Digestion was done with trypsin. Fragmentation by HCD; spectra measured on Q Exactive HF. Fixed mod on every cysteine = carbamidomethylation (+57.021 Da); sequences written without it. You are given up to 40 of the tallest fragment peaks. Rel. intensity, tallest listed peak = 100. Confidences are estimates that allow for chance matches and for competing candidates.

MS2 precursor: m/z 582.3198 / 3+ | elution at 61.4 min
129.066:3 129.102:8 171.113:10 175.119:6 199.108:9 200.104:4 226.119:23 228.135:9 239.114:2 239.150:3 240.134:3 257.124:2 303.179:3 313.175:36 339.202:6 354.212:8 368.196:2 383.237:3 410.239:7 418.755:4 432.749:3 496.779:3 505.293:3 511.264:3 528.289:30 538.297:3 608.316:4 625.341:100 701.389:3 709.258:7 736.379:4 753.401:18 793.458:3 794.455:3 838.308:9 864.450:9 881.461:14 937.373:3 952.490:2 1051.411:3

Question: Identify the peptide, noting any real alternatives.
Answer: TPQKPQLAQQPPQQR (0.99)

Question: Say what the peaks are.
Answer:
mz,ion
171.113,a2
175.119,y1
199.108,b2
200.104,int(AQ)
226.119,int(PQ)
228.135,b4^2
257.124,int(QQ)
303.179,y2
313.175,y5^2
339.202,int(PQL)
354.212,int(PQK)
410.239,int(PQLA)
432.749,b8^2
496.779,b9^2
511.264,y4-NH3
528.289,y4
538.297,int(PQLAQ)
608.316,y5-NH3
625.341,y5
701.389,y12-NH3^2
736.379,y6-NH3
753.401,y6
793.458,b7
881.461,y7
952.490,y8

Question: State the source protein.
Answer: Ras GTPase-activating protein-binding protein gtbp-1 (gtbp-1, Q21351), residues 220 to 234.

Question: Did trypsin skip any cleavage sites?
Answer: No missed sites.